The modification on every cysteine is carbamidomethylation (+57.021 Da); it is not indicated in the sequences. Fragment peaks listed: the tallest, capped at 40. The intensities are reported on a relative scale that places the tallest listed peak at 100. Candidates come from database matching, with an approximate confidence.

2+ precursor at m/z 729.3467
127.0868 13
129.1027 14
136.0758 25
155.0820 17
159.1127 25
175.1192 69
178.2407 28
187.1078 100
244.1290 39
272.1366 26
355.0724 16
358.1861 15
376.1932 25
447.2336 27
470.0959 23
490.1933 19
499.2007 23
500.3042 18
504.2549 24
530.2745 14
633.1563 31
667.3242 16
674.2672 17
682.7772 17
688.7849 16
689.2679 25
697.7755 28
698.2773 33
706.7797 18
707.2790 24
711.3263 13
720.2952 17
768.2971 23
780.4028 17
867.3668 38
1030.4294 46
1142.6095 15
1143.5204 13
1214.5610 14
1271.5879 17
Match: MGHPESEVYLAGPA - 85% / something unlisted - 15%
Formula: C64H96N16O21S; Backbone bonds with an ion: 6 of 13; Neutral mass: 1456.679 Da; Specificity: one end was not made by the enzyme
Peak assignments:
136.08,immonium Y
187.11,y2
244.13,y3
768.30,b7
867.37,b8
1030.43,b9
1143.52,b10
1214.56,b11

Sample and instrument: The sample comes from Moorella thermoacetica ATCC 39073. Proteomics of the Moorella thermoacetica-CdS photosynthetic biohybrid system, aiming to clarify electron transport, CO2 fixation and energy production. Experimental condition: strain: ATCC 39073. The proteins underwent trypsin digestion. Mass spectrometer Orbitrap Fusion Lumos, fragmentation HCD.